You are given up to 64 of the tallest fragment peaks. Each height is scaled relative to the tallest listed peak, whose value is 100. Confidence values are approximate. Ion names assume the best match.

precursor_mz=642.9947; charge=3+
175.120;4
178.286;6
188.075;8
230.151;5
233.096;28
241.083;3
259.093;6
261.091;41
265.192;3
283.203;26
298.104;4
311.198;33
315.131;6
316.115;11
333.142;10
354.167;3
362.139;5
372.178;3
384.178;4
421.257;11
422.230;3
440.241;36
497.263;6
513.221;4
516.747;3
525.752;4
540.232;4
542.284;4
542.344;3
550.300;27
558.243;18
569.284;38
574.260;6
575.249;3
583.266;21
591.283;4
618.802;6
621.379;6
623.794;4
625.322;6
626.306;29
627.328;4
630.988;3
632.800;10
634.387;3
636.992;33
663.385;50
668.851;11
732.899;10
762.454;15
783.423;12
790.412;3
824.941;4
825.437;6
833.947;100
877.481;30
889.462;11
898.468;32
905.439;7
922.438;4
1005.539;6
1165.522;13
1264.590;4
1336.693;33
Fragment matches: 175.120 y1+ | 421.257 y3+ | 550.300 y4+ | 663.385 y5+ | 762.454 y6+ | 877.481 y7+ | 1005.539 y8+ | 1336.693 y11+ | 668.851 y11++ | 732.899 y12++ | 783.423 y13++ | 833.947 y14++ | 898.468 y15++ | 261.091 b2+ | 362.139 b3+ | 591.283 b5+ | 922.438 b8+ | 525.752 b9++ | 1165.522 b10+ | 583.266 b10++ | 1264.590 b11+ | 632.800 b11++ | 824.941 y14-H2O++ | 825.437 y14-NH3++ | 889.462 y15-H2O++ | 574.260 b5-NH3+ | 516.747 b9-H2O++ | 623.794 b11-H2O++ | 233.096 a2+ | 636.992 prec-H2O+++ | 230.151 TK internal | 575.249 PSFQD internal
Best candidate: METTKPSFQDVLEFVR
Est. probability: 99%
PTMs: none
Chemical formula: C86H135N21O27S
Calculated mass: 1925.9557 Da
Precursor error: +3.4 ppm
Matched intensity: 64%
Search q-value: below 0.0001
Protein: Pole-localizer protein TmaR (tmaR, P0A8M8)
Neutral mass: 1925.962 Da

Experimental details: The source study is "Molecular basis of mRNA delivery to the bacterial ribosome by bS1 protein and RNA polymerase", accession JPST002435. Sample source (organism): Escherichia coli. Conditions of this sample: fraction: peptide SEC fraction 10. Protease: trypsin. Data were collected with HCD fragmentation on Orbitrap Fusion Lumos.